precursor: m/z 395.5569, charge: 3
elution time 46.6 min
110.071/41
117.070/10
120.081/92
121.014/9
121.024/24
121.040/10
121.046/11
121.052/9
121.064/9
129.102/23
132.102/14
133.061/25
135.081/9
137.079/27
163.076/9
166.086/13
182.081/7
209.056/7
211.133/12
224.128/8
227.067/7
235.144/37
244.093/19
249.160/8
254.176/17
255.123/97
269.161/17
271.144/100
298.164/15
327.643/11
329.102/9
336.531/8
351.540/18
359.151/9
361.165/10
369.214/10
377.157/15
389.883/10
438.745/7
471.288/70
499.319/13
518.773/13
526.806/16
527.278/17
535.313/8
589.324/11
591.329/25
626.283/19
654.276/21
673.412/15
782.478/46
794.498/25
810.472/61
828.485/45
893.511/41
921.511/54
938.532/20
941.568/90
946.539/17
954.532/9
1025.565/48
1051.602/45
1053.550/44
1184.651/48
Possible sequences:
* DQFKRLQHL [very strong]
Formula: C53H85N17O14
Theoretical neutral mass: 1183.6462 Da
Matched intensity: 36%
Bond coverage: 5 of 8
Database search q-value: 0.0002
Source protein: KAT8 regulatory NSL complex subunit 2 (KANSL2, Q9H9L4)
Protein positions: 209-217
Species: Homo sapiens
Neutral mass: 1183.649 Da
Order not fixed by the main ion series: K4-Q7
Peak assignments:
110.071: H immonium
120.081: F immonium
132.102: y1
227.067: b2-NH3
244.093: b2
269.161: y2
389.883: precursor-NH3^3
471.288: y7^2
518.773: b8-NH3^2
526.806: y8-NH3^2
527.278: b8^2
535.313: y8^2
794.498: y6
941.568: y7
1025.565: a8
1053.550: b8
1184.651: precursor

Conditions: Sample from Homo sapiens. Experimental condition: material: primary tumor tissue (colon); clinical group: colorectal adenocarcinoma; extract: HLA class I peptides (W6/32 immunoprecipitation). No protease digestion was performed before the peptides were measured. Measured on Orbitrap Ascend.